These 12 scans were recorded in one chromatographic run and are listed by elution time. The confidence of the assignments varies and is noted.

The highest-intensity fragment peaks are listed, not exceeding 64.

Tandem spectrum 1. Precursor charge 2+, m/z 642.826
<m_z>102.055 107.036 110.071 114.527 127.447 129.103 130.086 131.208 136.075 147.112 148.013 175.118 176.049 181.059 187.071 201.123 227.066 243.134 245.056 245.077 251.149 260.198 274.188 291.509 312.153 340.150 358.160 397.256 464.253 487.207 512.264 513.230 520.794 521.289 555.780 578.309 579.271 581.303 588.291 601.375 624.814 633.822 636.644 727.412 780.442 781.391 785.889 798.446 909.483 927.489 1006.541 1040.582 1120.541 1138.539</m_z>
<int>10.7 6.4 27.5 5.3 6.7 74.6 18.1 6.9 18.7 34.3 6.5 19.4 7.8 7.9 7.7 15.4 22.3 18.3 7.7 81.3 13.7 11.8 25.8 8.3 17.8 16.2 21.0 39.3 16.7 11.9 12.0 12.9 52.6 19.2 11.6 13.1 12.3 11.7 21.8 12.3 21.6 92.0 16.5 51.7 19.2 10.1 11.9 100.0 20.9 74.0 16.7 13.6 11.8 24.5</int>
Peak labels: a1 at 102.055; immonium H at 110.071; y1-H2O at 129.103; y1-NH3 at 130.086; y1 at 147.112; b2-H2O at 227.066; int. IE at 243.134; b2 at 245.077; int. HL at 251.149; y2 at 260.198; b3-H2O at 340.150; b3 at 358.160; y3 at 397.256; y8^2 at 464.253; b4 at 487.207; b9^2 at 513.230; y9^2 at 520.794; y10^2 at 578.309; prec-H2O^2 at 633.822; y6 at 727.412; y7-H2O at 780.442; y7 at 798.446; y8-H2O at 909.483; y8 at 927.489; y9 at 1040.582; b10-H2O at 1120.541; b10 at 1138.539
Peptide: EDIEASKDHLK
Confidence: 99%
Formula: C54H89N15O21; Calculated monoisotopic mass: 1283.6357 Da; Bond coverage: 8 of 10; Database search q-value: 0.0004; Precursor neutral mass: 1283.637 Da

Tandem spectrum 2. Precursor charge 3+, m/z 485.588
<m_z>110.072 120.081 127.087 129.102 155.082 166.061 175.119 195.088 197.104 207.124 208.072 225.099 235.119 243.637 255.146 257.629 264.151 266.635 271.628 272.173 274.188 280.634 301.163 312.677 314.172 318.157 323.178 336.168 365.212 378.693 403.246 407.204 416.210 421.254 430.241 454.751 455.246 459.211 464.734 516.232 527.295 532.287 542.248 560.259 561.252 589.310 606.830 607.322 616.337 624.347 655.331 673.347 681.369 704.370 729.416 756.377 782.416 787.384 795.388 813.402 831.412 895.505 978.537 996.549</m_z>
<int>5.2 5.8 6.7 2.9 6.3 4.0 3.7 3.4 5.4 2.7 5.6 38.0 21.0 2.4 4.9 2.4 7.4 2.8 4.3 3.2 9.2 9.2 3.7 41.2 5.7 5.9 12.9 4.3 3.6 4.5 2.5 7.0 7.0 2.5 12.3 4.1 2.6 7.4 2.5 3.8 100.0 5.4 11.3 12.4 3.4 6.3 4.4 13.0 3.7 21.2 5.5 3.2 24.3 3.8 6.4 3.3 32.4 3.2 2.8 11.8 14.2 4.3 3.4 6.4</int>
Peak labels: immonium H at 110.072; int. GP-CO at 127.087; int. GP at 155.082; y1 at 175.119; a2 at 197.104; int. HP-CO at 207.124; b2 at 225.099; int. HP at 235.119; y2-NH3 at 255.146; y5^2 at 264.151; b5-H2O^2 at 271.628; y2 at 272.173; b5^2 at 280.634; y6^2 at 312.677; int. PHT-H2O at 318.157; int. PHT at 336.168; b7-H2O^2 at 378.693; b8-H2O^2 at 407.204; b8^2 at 416.210; y4 at 430.241; b4 at 459.211; b9^2 at 464.734; y5 at 527.295; b5-H2O at 542.248; b5 at 560.259; y12-H2O^2 at 606.830; y6-NH3 at 607.322; y6 at 624.347; b6-H2O at 655.331; b6 at 673.347; y7 at 681.369; b7-H2O at 756.377; y8 at 782.416; b8-H2O at 813.402; b8 at 831.412; y9 at 895.505; y10-H2O at 978.537; y10 at 996.549
Peptide: SHPHTITGPPSAPR
Confidence: 99%
Formula: C63H99N21O19; Calculated monoisotopic mass: 1453.7426 Da; Bond coverage: 10 of 13; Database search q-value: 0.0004; Precursor neutral mass: 1453.742 Da

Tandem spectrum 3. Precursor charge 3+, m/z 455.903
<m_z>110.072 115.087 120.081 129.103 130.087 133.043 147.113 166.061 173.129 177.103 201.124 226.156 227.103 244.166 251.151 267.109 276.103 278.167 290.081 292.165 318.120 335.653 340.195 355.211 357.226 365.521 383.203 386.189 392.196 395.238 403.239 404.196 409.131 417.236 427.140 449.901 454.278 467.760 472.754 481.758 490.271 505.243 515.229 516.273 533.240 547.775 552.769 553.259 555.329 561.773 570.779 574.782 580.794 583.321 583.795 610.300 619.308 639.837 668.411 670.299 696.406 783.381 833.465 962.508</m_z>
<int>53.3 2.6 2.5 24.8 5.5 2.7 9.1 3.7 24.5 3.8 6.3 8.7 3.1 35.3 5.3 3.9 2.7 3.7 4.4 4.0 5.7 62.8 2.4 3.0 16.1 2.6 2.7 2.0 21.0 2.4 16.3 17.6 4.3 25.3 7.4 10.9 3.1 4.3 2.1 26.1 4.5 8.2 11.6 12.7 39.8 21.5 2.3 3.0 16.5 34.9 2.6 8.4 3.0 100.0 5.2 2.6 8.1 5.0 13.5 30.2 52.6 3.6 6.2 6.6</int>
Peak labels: b2 at 276.103; b3-CH4SO at 340.195; b3-H2O at 386.189; b3 at 404.196; y6^2 at 417.236; prec-H2O^3 at 449.901; y7-H2O^2 at 472.754; y7^2 at 481.758; a4 at 505.243; b4-H2O at 515.229; b4 at 533.240; y6 at 833.465; y7 at 962.508
Peptide: QM(ox)KEM(ox)ELLRR
Confidence: 70%
Other possibilities: another sequence or form (30%)
Precursor neutral mass: 1364.687 Da

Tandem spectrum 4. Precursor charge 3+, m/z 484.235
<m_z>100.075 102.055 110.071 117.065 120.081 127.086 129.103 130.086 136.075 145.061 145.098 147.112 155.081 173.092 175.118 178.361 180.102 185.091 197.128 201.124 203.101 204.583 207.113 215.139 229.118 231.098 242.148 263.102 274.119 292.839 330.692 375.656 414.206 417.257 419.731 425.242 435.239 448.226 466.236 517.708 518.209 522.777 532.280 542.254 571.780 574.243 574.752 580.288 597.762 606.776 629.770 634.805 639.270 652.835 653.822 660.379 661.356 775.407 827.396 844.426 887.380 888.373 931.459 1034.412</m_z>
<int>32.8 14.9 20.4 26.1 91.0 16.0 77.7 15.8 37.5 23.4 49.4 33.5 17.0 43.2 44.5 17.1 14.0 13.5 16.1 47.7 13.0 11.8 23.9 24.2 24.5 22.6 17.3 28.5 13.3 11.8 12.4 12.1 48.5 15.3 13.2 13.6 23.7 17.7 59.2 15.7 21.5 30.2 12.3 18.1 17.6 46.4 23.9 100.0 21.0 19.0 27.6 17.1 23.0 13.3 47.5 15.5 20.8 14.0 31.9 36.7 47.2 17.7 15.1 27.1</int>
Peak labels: no ion series assigned
Peptide: no confident match
Precursor neutral mass: 1449.683 Da

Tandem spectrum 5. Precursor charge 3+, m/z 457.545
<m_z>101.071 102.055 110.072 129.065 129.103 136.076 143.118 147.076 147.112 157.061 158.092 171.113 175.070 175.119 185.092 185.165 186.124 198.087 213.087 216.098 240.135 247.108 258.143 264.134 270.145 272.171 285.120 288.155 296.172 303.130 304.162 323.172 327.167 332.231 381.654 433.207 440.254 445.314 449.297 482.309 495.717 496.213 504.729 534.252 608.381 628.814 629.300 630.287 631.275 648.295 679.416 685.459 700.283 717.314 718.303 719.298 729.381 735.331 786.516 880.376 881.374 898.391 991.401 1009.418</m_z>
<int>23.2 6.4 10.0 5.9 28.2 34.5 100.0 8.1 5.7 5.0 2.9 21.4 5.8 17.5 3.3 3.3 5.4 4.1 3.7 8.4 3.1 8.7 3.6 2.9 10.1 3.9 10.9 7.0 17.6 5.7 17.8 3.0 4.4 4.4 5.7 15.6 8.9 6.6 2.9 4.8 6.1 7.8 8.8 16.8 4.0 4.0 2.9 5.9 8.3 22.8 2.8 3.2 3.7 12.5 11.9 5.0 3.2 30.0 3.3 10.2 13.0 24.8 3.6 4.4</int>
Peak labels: immonium Q at 101.071; immonium E at 102.055; immonium Y at 136.076; a2 at 143.118; int. SS-CO at 147.076; int. SS-H2O at 157.061; y1-NH3 at 158.092; b2 at 171.113; int. SS at 175.070; y1 at 175.119; int. SQ-H2O at 198.087; int. SQ at 216.098; b3-H2O at 240.135; b3 at 258.143; int. ISS-H2O at 270.145; int. SSQ-H2O at 285.120; int. ISS at 288.155; int. SSQ at 303.130; y2 at 304.162; b4-H2O at 327.167; y3 at 433.207; y8-H2O^2 at 504.729; y4 at 534.252; y5-H2O at 630.287; y5-NH3 at 631.275; y5 at 648.295; y6-H2O at 717.314; y6-NH3 at 718.303; y6 at 735.331; y7-H2O at 880.376; y7 at 898.391; y8-NH3 at 1009.418
Peptide: GISSQYSNTEER
Confidence: 99%
Formula: C55H87N17O24; Calculated monoisotopic mass: 1369.6110 Da; Bond coverage: 9 of 11; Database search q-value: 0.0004; Precursor neutral mass: 1369.613 Da

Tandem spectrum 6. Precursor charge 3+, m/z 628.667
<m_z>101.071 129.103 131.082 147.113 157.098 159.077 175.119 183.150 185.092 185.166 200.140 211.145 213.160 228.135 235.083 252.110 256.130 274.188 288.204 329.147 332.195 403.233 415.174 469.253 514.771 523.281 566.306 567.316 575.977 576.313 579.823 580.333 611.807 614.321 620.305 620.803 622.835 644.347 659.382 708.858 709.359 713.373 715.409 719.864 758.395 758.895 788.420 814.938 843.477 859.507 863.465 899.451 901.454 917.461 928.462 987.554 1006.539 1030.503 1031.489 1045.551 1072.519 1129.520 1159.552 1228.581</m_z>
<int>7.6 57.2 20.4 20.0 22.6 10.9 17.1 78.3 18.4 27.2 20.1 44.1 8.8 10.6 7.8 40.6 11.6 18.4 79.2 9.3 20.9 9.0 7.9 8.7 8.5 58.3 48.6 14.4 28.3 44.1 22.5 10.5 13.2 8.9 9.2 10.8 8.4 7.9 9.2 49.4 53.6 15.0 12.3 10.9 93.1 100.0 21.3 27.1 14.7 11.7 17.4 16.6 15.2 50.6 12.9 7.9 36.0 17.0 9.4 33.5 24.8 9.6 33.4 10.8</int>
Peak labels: immonium Q at 101.071; a2 at 131.082; b2 at 159.077; y1 at 175.119; a3 at 228.135; b3 at 256.130; y2 at 288.204; int. EQA at 329.147; y3 at 403.233; y15^3 at 575.977; y15^3+i at 576.313; y10-NH3^2 at 614.321; y10^2 at 622.835; y12^2 at 708.858; y12^2+i at 709.359; y13^2 at 758.395; y13^2+i at 758.895; y14^2 at 814.938; y7 at 859.507; y15^2 at 863.465; y8 at 987.554
Peptide: SAPIVGDQEQAEKKDLR
Confidence: 99%
Formula: C79H134N24O29; Calculated monoisotopic mass: 1882.9749 Da; Bond coverage: 10 of 16; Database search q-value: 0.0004; Precursor neutral mass: 1882.979 Da
Looks chimeric with: VLKEEGNELVK (2+, m/z 629.36): y1 at 147.113; b2 at 213.160; y7 at 788.420; b8 at 899.451; y8 at 917.461; y9 at 1045.551

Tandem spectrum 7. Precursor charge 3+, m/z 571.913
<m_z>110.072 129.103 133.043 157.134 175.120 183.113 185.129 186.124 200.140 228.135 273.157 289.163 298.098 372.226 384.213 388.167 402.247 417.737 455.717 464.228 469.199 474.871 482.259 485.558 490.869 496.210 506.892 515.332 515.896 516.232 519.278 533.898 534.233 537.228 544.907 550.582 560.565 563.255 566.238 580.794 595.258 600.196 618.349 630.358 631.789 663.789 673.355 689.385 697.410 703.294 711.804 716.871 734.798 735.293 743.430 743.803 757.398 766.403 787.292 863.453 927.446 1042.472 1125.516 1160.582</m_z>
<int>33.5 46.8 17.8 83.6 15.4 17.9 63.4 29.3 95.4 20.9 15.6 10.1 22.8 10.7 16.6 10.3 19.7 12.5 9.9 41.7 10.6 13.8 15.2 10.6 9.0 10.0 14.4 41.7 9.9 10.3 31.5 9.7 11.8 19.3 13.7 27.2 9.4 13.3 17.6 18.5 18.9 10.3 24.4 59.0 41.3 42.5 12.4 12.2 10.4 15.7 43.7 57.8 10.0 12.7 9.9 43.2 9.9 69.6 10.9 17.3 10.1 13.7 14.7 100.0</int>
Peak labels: immonium H at 110.072; immonium C(cam) at 133.043; y1 at 175.120; a2 at 200.140; b2 at 228.135; y2 at 289.163; y6^2 at 384.213; b3 at 388.167; y3 at 402.247; y7-NH3^2 at 455.717; y7^2 at 464.228; y4 at 515.332; y12^3 at 533.898; y12^3+i at 534.233; prec-CH4SO^3 at 550.582; prec-NH3^3 at 566.238; y9^2 at 595.258; y5 at 630.358; y10-CH4SO^2 at 631.789; y10^2 at 663.789; y11-CH4SO^2 at 711.804; y11-H2O^2 at 734.798; y11-NH3^2 at 735.293; y11^2 at 743.803; b6 at 787.292; y7 at 927.446; y8 at 1042.472; y9-CH4SO at 1125.516
Peptide: NLC(cam)HM(ox)DC(cam)HDLLNR
Confidence: 99%
Formula: C67H108N24O23S3; Calculated monoisotopic mass: 1712.7181 Da; Bond coverage: 12 of 12; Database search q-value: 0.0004; Precursor neutral mass: 1712.717 Da
Looks chimeric with: ALVSGKPAESSAVAATEK (3+, m/z 572.64): b2 at 185.129; y5 at 519.278; y6 at 618.349; y7 at 689.385; y9 at 863.453; y12 at 1160.582

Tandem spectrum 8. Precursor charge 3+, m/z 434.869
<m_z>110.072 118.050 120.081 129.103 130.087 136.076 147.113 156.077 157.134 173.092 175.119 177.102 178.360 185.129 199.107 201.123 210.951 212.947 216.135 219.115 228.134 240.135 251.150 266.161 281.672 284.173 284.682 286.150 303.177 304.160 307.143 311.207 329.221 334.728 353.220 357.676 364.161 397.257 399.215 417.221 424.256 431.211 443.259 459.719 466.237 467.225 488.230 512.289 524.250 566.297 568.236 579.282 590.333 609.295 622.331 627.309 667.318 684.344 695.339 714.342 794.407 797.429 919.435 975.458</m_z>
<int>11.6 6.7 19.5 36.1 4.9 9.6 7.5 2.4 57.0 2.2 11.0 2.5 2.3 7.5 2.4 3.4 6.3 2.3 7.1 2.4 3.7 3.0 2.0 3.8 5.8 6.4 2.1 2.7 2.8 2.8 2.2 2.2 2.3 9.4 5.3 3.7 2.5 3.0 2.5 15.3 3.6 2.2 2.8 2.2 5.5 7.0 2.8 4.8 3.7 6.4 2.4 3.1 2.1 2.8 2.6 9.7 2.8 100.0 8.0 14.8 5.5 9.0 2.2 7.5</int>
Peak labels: no ion series assigned
Peptide: unidentified
Precursor neutral mass: 1301.585 Da

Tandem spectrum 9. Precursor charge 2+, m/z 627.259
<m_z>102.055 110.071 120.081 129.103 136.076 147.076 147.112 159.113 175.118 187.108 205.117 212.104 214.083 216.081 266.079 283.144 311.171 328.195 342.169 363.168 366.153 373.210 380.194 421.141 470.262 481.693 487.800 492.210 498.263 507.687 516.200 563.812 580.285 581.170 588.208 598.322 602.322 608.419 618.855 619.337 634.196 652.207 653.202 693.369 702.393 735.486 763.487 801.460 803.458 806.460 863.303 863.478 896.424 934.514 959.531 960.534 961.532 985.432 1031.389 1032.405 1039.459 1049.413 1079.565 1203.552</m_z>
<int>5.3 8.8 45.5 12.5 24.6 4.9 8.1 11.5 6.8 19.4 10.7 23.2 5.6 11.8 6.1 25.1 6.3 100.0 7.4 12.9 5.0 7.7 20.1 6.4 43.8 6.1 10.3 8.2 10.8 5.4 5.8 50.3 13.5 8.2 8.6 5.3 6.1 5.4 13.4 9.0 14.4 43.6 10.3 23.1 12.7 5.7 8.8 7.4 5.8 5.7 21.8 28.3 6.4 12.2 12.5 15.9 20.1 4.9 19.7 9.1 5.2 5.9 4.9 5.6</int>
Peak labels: no ion series assigned
Peptide: none found
Precursor neutral mass: 1252.503 Da

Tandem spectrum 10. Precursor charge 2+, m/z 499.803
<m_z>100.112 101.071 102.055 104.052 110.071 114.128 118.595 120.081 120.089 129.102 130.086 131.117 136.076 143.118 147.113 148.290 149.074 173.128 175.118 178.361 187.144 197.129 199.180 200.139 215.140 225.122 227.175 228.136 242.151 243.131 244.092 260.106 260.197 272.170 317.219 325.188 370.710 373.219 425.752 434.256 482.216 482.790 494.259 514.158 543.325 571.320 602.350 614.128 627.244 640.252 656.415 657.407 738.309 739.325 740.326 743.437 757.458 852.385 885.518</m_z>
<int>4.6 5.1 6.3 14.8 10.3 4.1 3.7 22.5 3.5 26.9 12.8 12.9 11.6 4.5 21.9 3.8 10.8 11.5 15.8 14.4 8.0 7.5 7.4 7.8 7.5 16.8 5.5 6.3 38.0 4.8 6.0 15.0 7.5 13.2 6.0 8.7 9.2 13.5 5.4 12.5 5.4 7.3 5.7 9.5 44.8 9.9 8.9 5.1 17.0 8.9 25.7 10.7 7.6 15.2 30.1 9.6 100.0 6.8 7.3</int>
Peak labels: immonium Q at 101.071; y1 at 175.118; b2-NH3 at 225.122; b2 at 242.151; y2 at 272.170; b3-H2O at 325.188; y3 at 373.219; y8-H2O^2 at 434.256; y5 at 543.325; y6 at 656.415; y7 at 757.458; y8 at 885.518
Peptide: IQTLGITPR
Confidence: 99%
Formula: C44H79N13O13; Calculated monoisotopic mass: 997.5920 Da; Bond coverage: 7 of 8; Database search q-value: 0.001; Precursor neutral mass: 997.591 Da

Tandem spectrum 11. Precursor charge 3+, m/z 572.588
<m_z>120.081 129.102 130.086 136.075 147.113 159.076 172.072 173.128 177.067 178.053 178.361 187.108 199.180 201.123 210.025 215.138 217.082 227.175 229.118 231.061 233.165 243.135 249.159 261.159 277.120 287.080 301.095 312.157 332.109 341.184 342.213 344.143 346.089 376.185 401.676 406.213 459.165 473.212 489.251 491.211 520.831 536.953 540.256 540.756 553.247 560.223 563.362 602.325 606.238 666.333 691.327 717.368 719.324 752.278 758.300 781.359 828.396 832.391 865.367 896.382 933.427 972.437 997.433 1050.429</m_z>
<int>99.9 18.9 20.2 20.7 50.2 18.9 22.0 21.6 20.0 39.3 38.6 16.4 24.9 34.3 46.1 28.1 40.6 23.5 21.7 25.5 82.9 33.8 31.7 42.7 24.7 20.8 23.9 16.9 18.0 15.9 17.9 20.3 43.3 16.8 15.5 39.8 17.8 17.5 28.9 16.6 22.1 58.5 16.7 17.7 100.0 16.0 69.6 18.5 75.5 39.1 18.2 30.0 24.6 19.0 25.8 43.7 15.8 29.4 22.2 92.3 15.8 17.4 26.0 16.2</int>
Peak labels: immonium F at 120.081; y1-H2O at 129.102; y1-NH3 at 130.086; y1 at 147.113; int. LD-CO at 201.123; int. LT at 215.138; int. TD at 217.082; int. LD at 229.118; int. DD at 231.061; a2 at 233.165; b2 at 261.159; int. TDD at 332.109; int. LDD at 344.143; int. DDD at 346.089; b3 at 376.185; y3 at 406.213; y4-CH4SO at 489.251; b4 at 491.211; y4 at 553.247; b5 at 606.238; y5 at 666.333; a6 at 691.327; b6 at 719.324; y6 at 781.359; y7-CH4SO at 832.391; y7 at 896.382; y8 at 997.433; b9 at 1050.429
Peptide: FLDDDLTDDIM(ox)C(cam)VK
Confidence: 99%
Formula: C72H114N16O28S2; Calculated monoisotopic mass: 1714.7430 Da; Bond coverage: 11 of 13; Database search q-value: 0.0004; Precursor neutral mass: 1714.742 Da

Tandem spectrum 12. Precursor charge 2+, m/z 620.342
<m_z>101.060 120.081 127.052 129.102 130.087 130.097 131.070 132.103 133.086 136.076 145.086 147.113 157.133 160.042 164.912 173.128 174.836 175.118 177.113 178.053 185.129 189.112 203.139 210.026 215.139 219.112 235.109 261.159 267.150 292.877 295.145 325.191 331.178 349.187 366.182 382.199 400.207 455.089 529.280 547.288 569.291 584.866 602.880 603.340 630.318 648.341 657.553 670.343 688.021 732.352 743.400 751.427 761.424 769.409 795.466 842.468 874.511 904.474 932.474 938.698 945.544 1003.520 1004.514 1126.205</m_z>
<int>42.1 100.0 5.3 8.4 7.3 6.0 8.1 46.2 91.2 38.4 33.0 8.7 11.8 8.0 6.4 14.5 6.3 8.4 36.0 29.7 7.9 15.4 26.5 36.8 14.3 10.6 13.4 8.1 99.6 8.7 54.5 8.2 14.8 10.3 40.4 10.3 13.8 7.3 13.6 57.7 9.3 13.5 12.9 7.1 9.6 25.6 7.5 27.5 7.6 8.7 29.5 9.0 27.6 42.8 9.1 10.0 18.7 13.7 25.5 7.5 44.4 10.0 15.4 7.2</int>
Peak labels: no ion series assigned
Peptide: not identified
Precursor neutral mass: 1238.669 Da

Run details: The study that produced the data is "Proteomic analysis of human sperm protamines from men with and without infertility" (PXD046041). The sample was obtained from Homo sapiens. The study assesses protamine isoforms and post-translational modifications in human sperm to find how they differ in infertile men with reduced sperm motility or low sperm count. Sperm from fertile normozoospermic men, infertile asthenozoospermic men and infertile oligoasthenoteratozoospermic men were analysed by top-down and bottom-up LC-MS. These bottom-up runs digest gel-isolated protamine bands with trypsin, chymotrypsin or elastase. Sample conditions: material: sperm; extract: acid-extracted protamines, gel bands of protamine 1 and 2. Protease for the digest: trypsin. Spectrometer: Orbitrap Fusion Lumos.